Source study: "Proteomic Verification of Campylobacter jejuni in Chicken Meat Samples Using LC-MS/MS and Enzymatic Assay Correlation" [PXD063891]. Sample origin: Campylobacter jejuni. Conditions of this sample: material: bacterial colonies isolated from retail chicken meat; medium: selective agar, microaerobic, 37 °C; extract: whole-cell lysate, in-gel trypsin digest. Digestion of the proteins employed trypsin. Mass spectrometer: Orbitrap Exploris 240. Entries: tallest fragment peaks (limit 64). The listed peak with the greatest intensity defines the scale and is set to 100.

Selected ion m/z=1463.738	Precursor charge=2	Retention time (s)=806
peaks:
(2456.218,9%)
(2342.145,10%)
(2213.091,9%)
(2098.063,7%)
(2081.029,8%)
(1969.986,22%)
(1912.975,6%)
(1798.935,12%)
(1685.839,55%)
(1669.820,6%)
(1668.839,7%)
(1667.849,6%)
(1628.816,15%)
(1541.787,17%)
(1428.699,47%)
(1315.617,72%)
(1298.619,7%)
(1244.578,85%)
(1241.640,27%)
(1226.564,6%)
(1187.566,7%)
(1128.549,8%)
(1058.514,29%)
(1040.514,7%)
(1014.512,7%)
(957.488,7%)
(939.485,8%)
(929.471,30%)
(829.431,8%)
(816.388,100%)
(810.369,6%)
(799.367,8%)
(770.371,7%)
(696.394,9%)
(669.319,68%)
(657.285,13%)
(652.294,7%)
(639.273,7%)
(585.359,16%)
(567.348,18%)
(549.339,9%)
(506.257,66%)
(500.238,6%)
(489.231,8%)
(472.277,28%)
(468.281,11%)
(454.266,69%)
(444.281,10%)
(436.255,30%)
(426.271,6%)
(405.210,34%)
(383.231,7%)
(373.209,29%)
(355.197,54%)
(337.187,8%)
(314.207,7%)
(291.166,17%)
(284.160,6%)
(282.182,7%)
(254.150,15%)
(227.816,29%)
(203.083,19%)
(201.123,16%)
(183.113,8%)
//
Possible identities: {"ATVTVIEDQGNLGSLLAGEEIFYTNGSK": "99%"}
Molecular formula: C128H204N32O46
Theoretical neutral mass: 2925.4607 Da
Backbone bonds with an ion: 22 of 27
Neutral mass: 2925.461 Da
Residues whose order the peaks leave open: A1-T4, G26-K28
Marked peaks:
183.113 int TV-H2O
201.123 int TV
254.150 b3-H2O
291.166 y3
314.207 int TVI
355.197 b4-H2O
373.209 b4
405.210 y4
444.281 a5
454.266 b5-H2O
472.277 b5
489.231 y5-NH3
506.257 y5
567.348 b6-H2O
585.359 b6
652.294 y6-NH3
669.319 y6
696.394 b7-H2O
799.367 y7-NH3
816.388 y7
829.431 b8
929.471 y8
939.485 b9-H2O
957.488 b9
1014.512 b10
1040.514 y9-H2O
1058.514 y9
1128.549 b11
1187.566 y10
1226.564 y11-H2O
1241.640 b12
1244.578 y11
1315.617 y12
1428.699 y13
1541.787 y14
1628.816 y15
1685.839 y16
1798.935 y17
1912.975 y18
1969.986 y19
2081.029 y20-NH3
2098.063 y20
2213.091 y21